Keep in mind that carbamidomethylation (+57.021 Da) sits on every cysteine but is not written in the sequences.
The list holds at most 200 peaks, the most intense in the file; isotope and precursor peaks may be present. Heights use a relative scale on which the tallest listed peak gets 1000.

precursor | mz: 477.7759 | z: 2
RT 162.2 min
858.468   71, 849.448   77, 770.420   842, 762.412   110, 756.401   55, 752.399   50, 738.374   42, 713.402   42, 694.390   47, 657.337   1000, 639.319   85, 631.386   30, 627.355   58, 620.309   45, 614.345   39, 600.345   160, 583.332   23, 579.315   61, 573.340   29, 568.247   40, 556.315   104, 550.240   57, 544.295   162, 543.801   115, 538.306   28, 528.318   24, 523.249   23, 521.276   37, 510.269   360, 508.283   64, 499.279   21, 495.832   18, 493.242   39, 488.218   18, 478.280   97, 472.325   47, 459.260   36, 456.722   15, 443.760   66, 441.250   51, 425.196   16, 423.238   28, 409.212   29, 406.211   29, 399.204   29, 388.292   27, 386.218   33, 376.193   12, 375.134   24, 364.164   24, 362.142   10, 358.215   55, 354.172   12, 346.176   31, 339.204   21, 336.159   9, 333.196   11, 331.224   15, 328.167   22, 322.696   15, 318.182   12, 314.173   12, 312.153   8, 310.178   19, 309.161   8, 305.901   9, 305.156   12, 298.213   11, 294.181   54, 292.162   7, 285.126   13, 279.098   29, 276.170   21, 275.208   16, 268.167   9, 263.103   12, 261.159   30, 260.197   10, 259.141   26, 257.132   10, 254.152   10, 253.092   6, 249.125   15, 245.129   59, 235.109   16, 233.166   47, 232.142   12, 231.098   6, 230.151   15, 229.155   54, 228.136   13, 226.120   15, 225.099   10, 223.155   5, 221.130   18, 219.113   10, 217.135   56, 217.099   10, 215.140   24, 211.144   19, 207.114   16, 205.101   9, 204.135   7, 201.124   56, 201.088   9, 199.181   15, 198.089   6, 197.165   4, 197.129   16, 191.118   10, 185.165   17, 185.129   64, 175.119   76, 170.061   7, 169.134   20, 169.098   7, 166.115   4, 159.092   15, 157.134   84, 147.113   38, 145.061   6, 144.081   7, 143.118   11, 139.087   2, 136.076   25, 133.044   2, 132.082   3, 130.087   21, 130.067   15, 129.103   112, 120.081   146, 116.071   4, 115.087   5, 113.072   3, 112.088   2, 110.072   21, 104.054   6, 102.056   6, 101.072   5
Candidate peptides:
- ALIFSFTR, 99%
Share of listed intensity explained: 45%
Cleavages seen: 6 of 7
Measured neutral mass: 953.537 Da
Residues whose order the peaks leave open: A1-L2
Interpreted peaks: 175.119 -> y1, 276.170 -> y2, 423.238 -> y3, 510.269 -> y4, 657.337 -> y5, 770.420 -> y6, 185.129 -> b2, 298.213 -> b3, 259.141 -> y2-17, 406.211 -> y3-17, 493.242 -> y4-17, 157.134 -> a2, 207.114 -> int. FS-28, 217.099 -> int. FS-18, 221.130 -> int. FT-28, 233.166 -> int. IF-28, 235.109 -> int. FS, 249.125 -> int. FT, 261.159 -> int. IF, 336.159 -> int. SFT, 112.088 -> imm. R-17, 120.081 -> imm. F

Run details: Organisms in this study: Homo sapiens and Toxoplasma gondii RH. Conditions of this sample: strain: RH AP2XII-1 mAID / AP2XI-2 mAID; material: infected human foreskin fibroblast cells; genotype: AP2XII-1 and AP2XI-2 conditional double knockdown (auxin-inducible degron); treatment: indole-3-acetic acid (AP2 depletion); time: 48 h; medium: DMEM with 10% fetal bovine serum. Digestion: trypsin. Instrument for these spectra: Q Exactive HF.